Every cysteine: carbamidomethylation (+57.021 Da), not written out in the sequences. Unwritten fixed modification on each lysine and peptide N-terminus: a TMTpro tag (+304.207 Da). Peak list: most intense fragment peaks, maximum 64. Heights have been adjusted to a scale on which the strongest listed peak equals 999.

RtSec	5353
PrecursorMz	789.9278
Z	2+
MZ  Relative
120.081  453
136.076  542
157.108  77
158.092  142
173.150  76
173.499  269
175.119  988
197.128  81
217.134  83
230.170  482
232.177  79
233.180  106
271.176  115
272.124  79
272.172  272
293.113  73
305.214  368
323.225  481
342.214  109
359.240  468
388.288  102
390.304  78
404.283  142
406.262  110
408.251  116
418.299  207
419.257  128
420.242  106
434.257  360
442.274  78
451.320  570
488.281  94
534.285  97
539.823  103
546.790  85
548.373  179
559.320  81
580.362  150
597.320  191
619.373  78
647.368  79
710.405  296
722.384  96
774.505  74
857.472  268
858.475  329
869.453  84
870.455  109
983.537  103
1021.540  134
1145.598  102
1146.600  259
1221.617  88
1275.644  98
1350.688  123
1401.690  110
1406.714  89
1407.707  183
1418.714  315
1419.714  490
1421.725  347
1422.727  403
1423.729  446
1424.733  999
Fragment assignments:
y1 +R: 175.12
y3 +AL: 359.24
y4 +E: 488.28
y5 +A: 559.32
y6 +Y: 722.38
y7 +F: 869.45
y9 +YL: 1145.60
b1 +E: 434.26
b2 +Y: 597.32
b3 +L: 710.41
b4 +F: 857.47
y1-H2O: 157.11
y1-NH3: 158.09
y2-NH3: 271.18
y3-NH3: 342.21
a1: 406.26
int. AEA: 272.12
F immonium: 120.08
Y immonium: 136.08
tag ion: 305.21
First choice: EYLFYAEALR
Probability: 0.99
Modified residues: only the fixed ones
Formula: C69[13C]7H112N14[15N]2O20
Mass error: -0.2 ppm
Matched intensity: 36%
Bonds covered: 8 of 9
Precursor neutral mass: 1577.841 Da

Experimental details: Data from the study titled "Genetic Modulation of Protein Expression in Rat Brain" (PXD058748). Taxon: Rattus norvegicus. Conditions of this sample: material: whole brain. The digestion used trypsin. Peptides were fragmented with HCD and the spectra were recorded on Orbitrap Fusion.